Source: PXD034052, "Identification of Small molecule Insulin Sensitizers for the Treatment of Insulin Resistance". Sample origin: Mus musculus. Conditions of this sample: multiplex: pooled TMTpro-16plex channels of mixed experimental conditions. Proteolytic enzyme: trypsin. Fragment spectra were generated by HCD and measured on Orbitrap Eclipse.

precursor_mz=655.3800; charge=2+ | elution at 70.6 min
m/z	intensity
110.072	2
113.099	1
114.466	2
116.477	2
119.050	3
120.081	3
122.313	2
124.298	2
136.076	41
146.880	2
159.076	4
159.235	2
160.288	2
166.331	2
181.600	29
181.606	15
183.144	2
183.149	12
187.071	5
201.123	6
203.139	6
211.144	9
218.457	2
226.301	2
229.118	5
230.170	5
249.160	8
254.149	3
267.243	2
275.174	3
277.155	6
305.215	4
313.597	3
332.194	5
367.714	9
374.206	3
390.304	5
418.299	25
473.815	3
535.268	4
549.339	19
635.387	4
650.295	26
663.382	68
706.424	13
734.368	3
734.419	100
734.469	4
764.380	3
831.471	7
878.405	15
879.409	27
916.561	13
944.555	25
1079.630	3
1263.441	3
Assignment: (+304.21)-LMNAPLYLA
Conf.: 99%
PTMs: a TMTpro tag on the N-terminus
Calculated mass: 1308.7436 Da
Cleavages seen: 7 of 8
Protein match: Amino acid transporter heavy chain SLC3A2 (Slc3a2, P10852)
Residues: 247-255
Taxon: Mus musculus
Measured neutral mass: 1308.745 Da
Specificity: one end was not made by the enzyme
Peak assignments:
  136.08 imm. Y
  183.15 int. PL-CO
  203.14 y2+
  211.14 int. PL
  249.16 int. LY-CO
  277.16 int. LY
  305.22 intact tag
  374.21 int. PLY
  390.30 a1+
  418.30 b1+
  549.34 b2+
  635.39 a3+
  663.38 b3+
  706.42 a4+
  734.42 b4+
  831.47 b5+
  916.56 a6+
  944.56 b6+